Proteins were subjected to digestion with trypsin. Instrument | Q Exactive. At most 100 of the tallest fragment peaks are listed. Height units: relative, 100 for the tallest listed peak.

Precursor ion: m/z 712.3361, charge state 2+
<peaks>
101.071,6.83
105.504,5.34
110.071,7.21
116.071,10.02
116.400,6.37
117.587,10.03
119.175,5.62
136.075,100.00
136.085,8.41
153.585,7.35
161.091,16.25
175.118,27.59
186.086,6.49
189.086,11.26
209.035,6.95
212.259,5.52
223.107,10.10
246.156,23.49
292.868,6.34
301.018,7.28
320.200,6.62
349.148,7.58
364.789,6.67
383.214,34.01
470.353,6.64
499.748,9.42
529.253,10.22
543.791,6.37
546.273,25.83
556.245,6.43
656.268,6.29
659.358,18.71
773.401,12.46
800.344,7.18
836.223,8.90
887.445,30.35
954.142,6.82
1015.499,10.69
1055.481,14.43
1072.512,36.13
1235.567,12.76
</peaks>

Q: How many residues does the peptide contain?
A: 12 residues in total.

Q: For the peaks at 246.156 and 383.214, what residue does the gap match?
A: Spacing 137.058 -> histidine (H), residue mass 137.059.

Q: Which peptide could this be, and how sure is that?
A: TSYGQNNLYHAR (confidence 99%)

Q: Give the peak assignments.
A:
- imm Q, 101.071
- imm H, 110.071
- imm Y, 136.075
- a2, 161.091
- y1, 175.118
- int GQ, 186.086
- b2, 189.086
- y2, 246.156
- int YGQ, 349.148
- y3, 383.214
- y8-NH3^2, 499.748
- y4-NH3, 529.253
- y4, 546.273
- y5, 659.358
- y6, 773.401
- y7, 887.445
- y8, 1015.499
- y9-NH3, 1055.481
- y9, 1072.512
- y10, 1235.567

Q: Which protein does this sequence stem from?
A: Ribonuclease Y (rny, A0A0K2GHX4), residues 343 to 354.

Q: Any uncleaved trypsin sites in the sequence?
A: Zero missed sites.